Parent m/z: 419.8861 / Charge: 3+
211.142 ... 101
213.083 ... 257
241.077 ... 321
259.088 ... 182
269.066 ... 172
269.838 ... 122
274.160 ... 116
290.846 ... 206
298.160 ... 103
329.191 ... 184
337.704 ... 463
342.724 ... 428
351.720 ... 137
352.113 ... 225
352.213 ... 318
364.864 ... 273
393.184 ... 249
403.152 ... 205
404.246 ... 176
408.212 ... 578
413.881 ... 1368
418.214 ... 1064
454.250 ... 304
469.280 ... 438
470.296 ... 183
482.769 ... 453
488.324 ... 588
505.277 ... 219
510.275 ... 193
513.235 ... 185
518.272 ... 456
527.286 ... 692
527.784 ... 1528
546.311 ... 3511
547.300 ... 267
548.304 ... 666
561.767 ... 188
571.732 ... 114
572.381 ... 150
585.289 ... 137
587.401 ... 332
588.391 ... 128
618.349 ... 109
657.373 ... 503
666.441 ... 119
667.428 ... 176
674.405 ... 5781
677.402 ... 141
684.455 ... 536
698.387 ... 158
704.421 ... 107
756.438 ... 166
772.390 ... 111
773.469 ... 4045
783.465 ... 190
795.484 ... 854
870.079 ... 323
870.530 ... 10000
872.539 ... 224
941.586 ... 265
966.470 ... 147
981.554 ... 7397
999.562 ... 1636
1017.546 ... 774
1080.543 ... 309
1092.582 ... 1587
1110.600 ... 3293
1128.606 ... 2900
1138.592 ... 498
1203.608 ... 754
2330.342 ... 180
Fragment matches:
241.077	b2-H2O
259.088	b2
290.846	y7(3+)
329.191	y5-NH3(2+)
337.704	y5(2+)
413.881	parent-H2O(3+)
418.214	y3
518.272	b9-H2O(2+)
527.286	b9(2+)
546.311	y4
657.373	y5-NH3
666.441	internal PVKKRG
674.405	y5
756.438	y6-NH3
773.469	y6
870.530	y7
981.554	y8-H2O
999.562	y8
1110.600	y9-H2O
1128.606	y9
Candidate: EEEPVKKRGW
Posterior probability: 0.99
Alternative assignments: nothing close
Modified residues: none; Precursor error: -11.8 ppm; Explained intensity: 72%; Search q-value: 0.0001; From protein: SWI/SNF-related matrix-associated actin-dependent regulator of chromatin subfamily E member 1-related (HMG20B, Q9P0W2); Protein positions: 47-56

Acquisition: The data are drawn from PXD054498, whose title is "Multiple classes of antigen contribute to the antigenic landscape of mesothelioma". Source organism: Homo sapiens. The sample: material: pleural effusion cells; clinical group: epithelioid malignant pleural mesothelioma; extract: HLA class I peptides (W6/32 immunoprecipitation). The spectra come from peptides that were not subjected to protease digestion. What were the spectra measured on? Bruker Daltonics timsTOF series.